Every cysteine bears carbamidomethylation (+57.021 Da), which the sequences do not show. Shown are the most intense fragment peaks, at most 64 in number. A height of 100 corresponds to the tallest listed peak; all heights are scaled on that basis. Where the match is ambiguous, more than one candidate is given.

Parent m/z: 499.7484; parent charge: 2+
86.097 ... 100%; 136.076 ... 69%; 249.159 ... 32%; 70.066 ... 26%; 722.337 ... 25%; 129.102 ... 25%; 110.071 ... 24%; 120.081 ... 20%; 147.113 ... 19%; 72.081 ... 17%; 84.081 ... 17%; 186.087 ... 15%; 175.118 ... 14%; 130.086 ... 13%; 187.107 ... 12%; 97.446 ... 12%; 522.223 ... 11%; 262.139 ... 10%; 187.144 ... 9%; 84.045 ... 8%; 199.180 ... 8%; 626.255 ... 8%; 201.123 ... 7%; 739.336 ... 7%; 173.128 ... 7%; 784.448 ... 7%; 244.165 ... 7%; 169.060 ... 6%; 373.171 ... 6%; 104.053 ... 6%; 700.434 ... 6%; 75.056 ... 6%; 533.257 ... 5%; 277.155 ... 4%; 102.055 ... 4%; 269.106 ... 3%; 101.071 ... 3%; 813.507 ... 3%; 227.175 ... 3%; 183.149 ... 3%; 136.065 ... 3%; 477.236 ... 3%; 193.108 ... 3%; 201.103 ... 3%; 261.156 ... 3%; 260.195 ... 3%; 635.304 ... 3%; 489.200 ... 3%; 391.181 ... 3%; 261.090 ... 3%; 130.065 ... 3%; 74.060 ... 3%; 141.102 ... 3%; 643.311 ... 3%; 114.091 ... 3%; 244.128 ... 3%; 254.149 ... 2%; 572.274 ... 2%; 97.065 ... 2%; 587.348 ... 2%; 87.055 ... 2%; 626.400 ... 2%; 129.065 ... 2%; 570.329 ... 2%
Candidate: YLSLMEDK
Est. probability: 99%
Formula: C44H71N9O15S; Mass error: +3.2 ppm; Matched intensity: 58%; Bonds covered: 6 of 7; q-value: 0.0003; Protein: Ryanodine receptor 2 (Ryr2, E9Q401); Residues: 305-312; Organism: Mus musculus; Precursor neutral mass: 997.482 Da
Labelled peaks: 147.11 is y1, 262.14 is y2, 391.18 is y3, 522.22 is y4, 635.30 is y5, 722.34 is y6, 277.16 is b2, 129.10 is y1-H2O, 130.09 is y1-NH3, 244.13 is y2-H2O, 373.17 is y3-H2O, 249.16 is a2, 173.13 is internal LS-CO, 201.12 is internal LS, 261.09 is internal ME, 489.20 is internal LMED, 84.05 is E-H2O immonium, 84.08 is K-NH3 immonium, 86.10 is L/I immonium, 102.06 is E immonium, 104.05 is M immonium, 136.08 is Y immonium

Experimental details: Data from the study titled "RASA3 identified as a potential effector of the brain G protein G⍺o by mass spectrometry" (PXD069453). organism=Mus musculus. Sample conditions: material: whole brain lysate immunoprecipitate; treatment: control IgG IP; extract: gel plug in-gel tryptic digest. Digest: trypsin. The mass spectrometer used was Q Exactive Plus, with HCD as the fragmentation method.